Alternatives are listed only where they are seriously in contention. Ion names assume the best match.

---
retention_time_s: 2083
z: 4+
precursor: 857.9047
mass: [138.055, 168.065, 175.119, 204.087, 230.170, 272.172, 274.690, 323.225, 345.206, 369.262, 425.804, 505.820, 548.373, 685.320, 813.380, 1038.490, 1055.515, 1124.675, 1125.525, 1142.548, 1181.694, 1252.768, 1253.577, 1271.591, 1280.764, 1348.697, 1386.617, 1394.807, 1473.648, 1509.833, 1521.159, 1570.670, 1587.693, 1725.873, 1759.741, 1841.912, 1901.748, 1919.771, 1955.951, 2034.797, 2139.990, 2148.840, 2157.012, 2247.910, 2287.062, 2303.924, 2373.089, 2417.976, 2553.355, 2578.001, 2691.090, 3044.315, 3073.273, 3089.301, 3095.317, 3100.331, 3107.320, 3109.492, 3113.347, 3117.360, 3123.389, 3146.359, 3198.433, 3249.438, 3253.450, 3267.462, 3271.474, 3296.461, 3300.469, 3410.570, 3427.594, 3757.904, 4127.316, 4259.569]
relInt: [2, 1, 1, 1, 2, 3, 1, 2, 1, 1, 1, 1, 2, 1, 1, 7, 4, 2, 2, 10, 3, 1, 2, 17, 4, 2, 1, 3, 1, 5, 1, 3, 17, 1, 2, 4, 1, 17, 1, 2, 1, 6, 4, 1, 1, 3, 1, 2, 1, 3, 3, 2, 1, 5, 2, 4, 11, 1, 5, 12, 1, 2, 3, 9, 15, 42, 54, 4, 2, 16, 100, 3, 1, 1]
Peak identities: 175.119 is y1; 272.172 is y2; 1055.515 is y8; 1142.548 is y9; 1271.591 is y10; 1386.617 is y11; 1473.648 is y12; 1587.693 is y13; 1759.741 is y15; 1919.771 is y16; 2034.797 is y17; 2148.840 is y18; 2247.910 is y19; 369.262 is b1²⁺; 425.804 is b2²⁺; 505.820 is b3²⁺; 1124.675 is b4; 1181.694 is b5; 1280.764 is b6; 1394.807 is b7; 1509.833 is b8; 1841.912 is b11; 1955.951 is b12; 2287.062 is b15; 685.320 is y5-NH3; 813.380 is y6-NH3; 1038.490 is y8-NH3; 1125.525 is y9-NH3; 1253.577 is y10-H2O; 1570.670 is y13-NH3; 1901.748 is y16-H2O; 2139.990 is b14-H2O; 1252.768 is a6
Putative peptide: [TMTpro]-K[TMTpro]LC[Carbamidomethyl]NGVNDC[Carbamidomethyl]GDNSDESPQQNC[Carbamidomethyl]RPR
Match probability: 0.99
Other possibilities: none
Theoretical neutral mass: 3427.5913 Da; Precursor mass error: -0.5 ppm; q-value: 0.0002; Precursor neutral mass: 3427.590 Da; Stretches of unproven order: G10-D11, P17-R22

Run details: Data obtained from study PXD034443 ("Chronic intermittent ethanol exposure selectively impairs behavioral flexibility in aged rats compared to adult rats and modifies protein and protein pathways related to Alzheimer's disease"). Biological source: Rattus norvegicus. Sample conditions: material: hippocampus; time: young adult (8 weeks old at start); tmt mix: ethanol gavage and water gavage rats; fraction: 2. The proteins underwent trypsin digestion. Data were collected on Q Exactive HF.